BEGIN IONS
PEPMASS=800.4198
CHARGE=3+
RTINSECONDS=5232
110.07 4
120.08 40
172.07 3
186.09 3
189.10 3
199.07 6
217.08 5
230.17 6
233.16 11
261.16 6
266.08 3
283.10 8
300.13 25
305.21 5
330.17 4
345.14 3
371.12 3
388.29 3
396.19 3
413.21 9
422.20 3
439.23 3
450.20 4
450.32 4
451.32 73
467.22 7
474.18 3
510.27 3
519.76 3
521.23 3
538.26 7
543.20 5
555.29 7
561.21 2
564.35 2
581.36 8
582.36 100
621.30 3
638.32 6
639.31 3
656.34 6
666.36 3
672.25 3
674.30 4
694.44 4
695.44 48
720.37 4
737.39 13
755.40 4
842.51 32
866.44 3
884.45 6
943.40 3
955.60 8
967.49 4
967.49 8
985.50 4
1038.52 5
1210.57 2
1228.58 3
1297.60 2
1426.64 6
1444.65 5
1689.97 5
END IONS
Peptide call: NGQLAATVETAGDSELFLMK[+304.2071] 99%
PTMs: a TMTpro tag on K20; Monoisotopic mass: 2398.2375 Da; Precursor mass error: +0.0 ppm; Cleavages seen: 14 of 19; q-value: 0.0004
Peak assignments: immonium F 120.08; b2 172.07; int. GQ 186.09; int. SE-H2O 199.07; int. SE 217.08; int. LF-CO 233.16; int. LF 261.16; b3-NH3 283.10; b3 300.13; intact tag 305.21; int. TVE 330.17; int. TAGD 345.14; b4-NH3 396.19; b4 413.21; y1 451.32; b5-NH3 467.22; b6-NH3 538.26; b6 555.29; y2 582.36; b7-H2O 638.32; b7-NH3 639.31; b7 656.34; y3 695.44; b8-H2O 737.39; b8 755.40; y4 842.51; b9-H2O 866.44; b9 884.45; y5 955.60; b10-H2O 967.49; b10 985.50; b11-H2O 1038.52; b13-H2O 1210.57; b13 1228.58; b14-H2O 1297.60; b15-H2O 1426.64; b15 1444.65

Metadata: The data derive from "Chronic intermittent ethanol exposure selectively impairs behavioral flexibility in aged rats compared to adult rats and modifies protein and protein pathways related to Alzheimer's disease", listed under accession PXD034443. The sample was prepared from Rattus norvegicus. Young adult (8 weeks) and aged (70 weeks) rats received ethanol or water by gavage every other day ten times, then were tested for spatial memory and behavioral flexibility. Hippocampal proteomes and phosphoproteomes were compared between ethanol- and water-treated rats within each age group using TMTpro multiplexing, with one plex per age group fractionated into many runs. Sample details: material: hippocampus; time: young adult (8 weeks old at start); tmt mix: ethanol gavage and water gavage rats; fraction: 16. Digestion protease: trypsin. Acquisition was done on Q Exactive HF.